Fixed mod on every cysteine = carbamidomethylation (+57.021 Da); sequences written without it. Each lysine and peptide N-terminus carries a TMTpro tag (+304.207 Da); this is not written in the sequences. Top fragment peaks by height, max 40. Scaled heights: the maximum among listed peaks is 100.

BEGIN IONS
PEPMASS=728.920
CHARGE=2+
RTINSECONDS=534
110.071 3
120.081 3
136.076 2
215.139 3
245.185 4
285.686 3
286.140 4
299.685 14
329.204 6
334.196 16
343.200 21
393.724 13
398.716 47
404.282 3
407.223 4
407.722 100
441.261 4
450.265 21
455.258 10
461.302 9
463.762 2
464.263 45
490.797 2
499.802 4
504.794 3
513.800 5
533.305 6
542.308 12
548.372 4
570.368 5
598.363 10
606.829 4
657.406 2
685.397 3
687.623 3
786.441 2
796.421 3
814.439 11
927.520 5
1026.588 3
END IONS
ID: VGHSELVGEII
Estimated probability: 99%
Alternative assignments: none in contention
PTMs: only the fixed ones
Molecular formula: C59[13C]7H110N14[15N]2O20
Theoretical neutral mass: 1455.8258 Da
Bonds covered: 9 of 10
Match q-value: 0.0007
Protein's organism: Homo sapiens
Precursor neutral mass: 1455.825 Da
Specificity: one end was not made by the enzyme
Stretches of unproven order: none
Peaks accounted for: 407.722 -> b5++ | 398.716 -> b5-H2O++ | 464.263 -> b6++ | 542.308 -> b8++ | 814.439 -> b5+ | 598.363 -> b3+ | 455.258 -> b6-H2O++ | 461.302 -> b2+ | 533.305 -> b8-H2O++ | 513.800 -> b7++ | 927.520 -> b6+ | 570.368 -> a3+ | 606.829 -> b9++ | 245.185 -> y2+ | 286.140 -> internal-VGE | 110.071 -> imm(H) | 404.282 -> b1+ | 1026.588 -> b7+ | 685.397 -> b4+ | 796.421 -> b5-H2O+ | 504.794 -> b7-H2O++ | 786.441 -> a5+

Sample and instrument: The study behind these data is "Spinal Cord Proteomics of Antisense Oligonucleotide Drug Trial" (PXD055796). Biological source: Homo sapiens. Recorded for this sample: run type: fraction series; material: spinal cord tissue; extract: high-pH reversed-phase peptide fraction; fraction: 62. For digestion, trypsin was used. Setup: Orbitrap Astral, HCD.